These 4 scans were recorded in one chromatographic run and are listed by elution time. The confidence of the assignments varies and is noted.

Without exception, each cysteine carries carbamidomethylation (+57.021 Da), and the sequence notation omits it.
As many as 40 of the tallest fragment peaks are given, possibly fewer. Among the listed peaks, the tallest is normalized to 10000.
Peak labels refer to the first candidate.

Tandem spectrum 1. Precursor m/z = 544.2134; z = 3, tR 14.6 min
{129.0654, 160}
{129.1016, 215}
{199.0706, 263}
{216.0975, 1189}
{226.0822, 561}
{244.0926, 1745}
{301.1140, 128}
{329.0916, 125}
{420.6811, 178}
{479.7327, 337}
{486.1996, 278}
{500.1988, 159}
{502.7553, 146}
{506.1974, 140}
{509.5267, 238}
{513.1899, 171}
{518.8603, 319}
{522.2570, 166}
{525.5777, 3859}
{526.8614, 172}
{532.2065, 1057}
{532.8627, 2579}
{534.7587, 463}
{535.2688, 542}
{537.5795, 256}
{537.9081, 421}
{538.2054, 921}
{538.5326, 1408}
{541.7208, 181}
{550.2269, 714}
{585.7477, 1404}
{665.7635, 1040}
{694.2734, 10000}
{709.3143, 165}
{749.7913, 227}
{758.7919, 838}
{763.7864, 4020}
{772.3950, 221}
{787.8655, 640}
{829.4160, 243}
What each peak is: 694.2734 [y11^2] | 244.0926 [b2] | 538.5326 [parent-NH3^3] | 585.7477 [y9^2] | 216.0975 [a2] | 665.7635 [y10^2] | 538.2054 [parent-H2O^3] | 758.7919 [y12^2] | 550.2269 [y8^2] | 226.0822 [b2-H2O] | 486.1996 [y7^2] | 749.7913 [y12-H2O^2] | 129.1016 [y1-H2O] | 541.7208 [y8-NH3^2] | 420.6811 [y6^2] | 709.3143 [y5] | 506.1974 [y12^3] | 301.1140 [b3]
Peptide matches:
1) NEGCAQMMCKNCK (0.99)
Chemical formula: C60H103N21O22S5 | Error: -0.4 ppm | Neutral mass: 1629.618 Da

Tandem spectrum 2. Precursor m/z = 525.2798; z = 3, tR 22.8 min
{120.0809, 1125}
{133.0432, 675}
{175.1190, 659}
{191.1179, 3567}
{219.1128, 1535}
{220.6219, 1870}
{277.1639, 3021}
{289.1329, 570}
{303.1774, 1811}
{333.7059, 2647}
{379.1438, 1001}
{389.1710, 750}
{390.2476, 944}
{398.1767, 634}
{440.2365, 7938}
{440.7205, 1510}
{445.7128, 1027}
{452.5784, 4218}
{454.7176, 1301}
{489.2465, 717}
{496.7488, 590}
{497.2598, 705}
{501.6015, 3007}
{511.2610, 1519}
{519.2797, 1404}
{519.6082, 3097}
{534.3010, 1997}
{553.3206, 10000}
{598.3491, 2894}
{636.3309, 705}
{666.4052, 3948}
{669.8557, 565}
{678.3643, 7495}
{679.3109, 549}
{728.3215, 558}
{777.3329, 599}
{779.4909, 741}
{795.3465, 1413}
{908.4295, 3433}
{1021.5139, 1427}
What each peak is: 553.3206 [y4] | 440.2365 [y3] | 678.3643 [y11^2] | 452.5784 [y11^3] | 666.4052 [y5] | 191.1179 [a2] | 908.4295 [b8] | 519.6082 [parent-NH3^3] | 277.1639 [y4^2] | 501.6015 [y12^3] | 598.3491 [y10^2] | 333.7059 [y5^2] | 534.3010 [y9^2] | 220.6219 [y3^2] | 303.1774 [y2] | 219.1128 [b2] | 511.2610 [b9^2] | 1021.5139 [b9] | 795.3465 [b7] | 519.2797 [parent-H2O^3] | 454.7176 [b8^2] | 120.0809 [immonium F] | 445.7128 [b8-H2O^2] | 379.1438 [b3] | 390.2476 [y6^2] | 389.1710 [b7-H2O^2] | 779.4909 [y6] | 636.3309 [b11^2] | 133.0432 [immonium C(cam)] | 175.1190 [y1] | 398.1767 [b7^2] | 777.3329 [b7-H2O] | 289.1329 [int CK] | 669.8557 [y11-NH3^2]
Peptide matches:
1) AFCKNSSLIIHQR (0.99)
Chemical formula: C68H112N22O19S | Error: -1.2 ppm | Neutral mass: 1572.818 Da

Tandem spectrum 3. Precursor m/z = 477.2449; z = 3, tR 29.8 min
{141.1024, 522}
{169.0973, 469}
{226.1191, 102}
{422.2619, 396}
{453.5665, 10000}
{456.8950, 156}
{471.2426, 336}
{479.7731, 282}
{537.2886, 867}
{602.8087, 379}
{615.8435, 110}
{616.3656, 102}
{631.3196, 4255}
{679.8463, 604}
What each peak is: 453.5665 [y13^3] | 631.3196 [y12^2] | 537.2886 [y10^2] | 679.8463 [y13^2] | 141.1024 [a2] | 169.0973 [b2] | 422.2619 [y8^2] | 602.8087 [y11^2] | 471.2426 [parent-H2O^3] | 479.7731 [y9^2] | 226.1191 [b3]
Peptide matches:
1) APGMDDAALRAVSR (0.90)
Chemical formula: C58H100N20O20S | Error: -1.0 ppm | Neutral mass: 1428.713 Da

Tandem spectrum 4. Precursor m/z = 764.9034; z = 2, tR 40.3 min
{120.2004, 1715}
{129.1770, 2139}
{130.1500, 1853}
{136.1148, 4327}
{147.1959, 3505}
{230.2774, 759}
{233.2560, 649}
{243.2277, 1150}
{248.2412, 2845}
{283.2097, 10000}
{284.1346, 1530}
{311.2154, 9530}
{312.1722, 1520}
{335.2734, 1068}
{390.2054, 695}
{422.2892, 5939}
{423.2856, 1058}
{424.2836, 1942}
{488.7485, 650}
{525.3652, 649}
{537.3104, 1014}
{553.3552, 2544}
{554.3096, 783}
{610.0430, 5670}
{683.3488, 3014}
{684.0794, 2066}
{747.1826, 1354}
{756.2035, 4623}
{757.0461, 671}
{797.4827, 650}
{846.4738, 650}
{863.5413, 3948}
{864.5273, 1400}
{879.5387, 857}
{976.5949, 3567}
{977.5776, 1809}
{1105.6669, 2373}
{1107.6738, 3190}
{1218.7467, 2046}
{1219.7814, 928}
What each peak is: 683.3488 [b12-NH3^2]
Peptide matches:
1) YFLELGRIDSSTK (0.60)
Neutral mass: 1527.792 Da

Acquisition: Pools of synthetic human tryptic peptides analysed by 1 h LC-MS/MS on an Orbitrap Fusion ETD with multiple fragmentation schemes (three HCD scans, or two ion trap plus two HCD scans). Experimental condition: run type: standard. The technique used to fragment the peptides was HCD. No biological sample was used; the peptides were synthesised.